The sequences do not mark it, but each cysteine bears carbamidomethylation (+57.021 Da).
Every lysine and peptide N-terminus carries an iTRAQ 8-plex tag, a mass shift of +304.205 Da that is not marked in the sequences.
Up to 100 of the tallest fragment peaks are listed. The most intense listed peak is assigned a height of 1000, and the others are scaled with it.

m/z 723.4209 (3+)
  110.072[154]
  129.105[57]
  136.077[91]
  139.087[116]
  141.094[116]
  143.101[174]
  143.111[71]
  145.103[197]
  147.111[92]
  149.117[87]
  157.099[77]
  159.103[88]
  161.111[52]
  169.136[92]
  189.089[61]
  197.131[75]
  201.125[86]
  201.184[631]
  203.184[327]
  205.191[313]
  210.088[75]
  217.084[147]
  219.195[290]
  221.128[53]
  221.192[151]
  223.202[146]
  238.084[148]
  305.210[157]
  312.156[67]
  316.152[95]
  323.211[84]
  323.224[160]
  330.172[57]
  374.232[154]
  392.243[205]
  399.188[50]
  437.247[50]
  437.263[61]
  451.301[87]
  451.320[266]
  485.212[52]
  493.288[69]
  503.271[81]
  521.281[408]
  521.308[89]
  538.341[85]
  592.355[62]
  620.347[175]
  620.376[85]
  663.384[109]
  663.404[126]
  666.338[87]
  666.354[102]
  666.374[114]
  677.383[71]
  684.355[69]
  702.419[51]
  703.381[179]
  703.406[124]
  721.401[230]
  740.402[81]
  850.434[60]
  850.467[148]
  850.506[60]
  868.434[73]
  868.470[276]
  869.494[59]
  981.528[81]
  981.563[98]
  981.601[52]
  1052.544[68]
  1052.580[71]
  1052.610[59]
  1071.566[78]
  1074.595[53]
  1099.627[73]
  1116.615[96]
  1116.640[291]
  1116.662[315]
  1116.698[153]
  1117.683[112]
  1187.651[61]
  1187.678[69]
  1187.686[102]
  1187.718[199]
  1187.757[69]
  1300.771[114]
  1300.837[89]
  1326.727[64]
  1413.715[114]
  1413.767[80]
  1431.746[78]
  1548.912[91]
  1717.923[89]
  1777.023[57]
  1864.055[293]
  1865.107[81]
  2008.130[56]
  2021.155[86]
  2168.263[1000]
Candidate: SEVTFLAPVTRPDK (high)
Precursor mass error: -2.5 ppm
Backbone bonds with an ion: 9 of 13
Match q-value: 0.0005
Protein's organism: Felis catus
Stretches of unproven order: P8-R11, P12-D13
Explained peaks:
  305.21 whole tag
  392.24 b1
  451.32 y1
  493.29 a2
  503.27 b2-H2O
  521.28 b2
  592.36 a3
  620.35 b3
  663.40 y3
  666.35 int PVTRPD
  703.38 b4-H2O
  721.40 b4
  850.47 b5-H2O
  868.47 b5
  981.56 b6
  1052.58 b7
  1099.63 y7-NH3
  1116.66 y7
  1187.72 y8
  1300.77 y9
  1548.91 y11
  1717.92 b13
  1777.02 y13

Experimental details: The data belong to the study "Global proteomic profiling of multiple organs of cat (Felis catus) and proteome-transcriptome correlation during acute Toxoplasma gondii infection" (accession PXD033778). Sample: Felis catus. Recorded for this sample: time: 7 days post-infection. Enzyme: trypsin. MS used: TripleTOF 5600.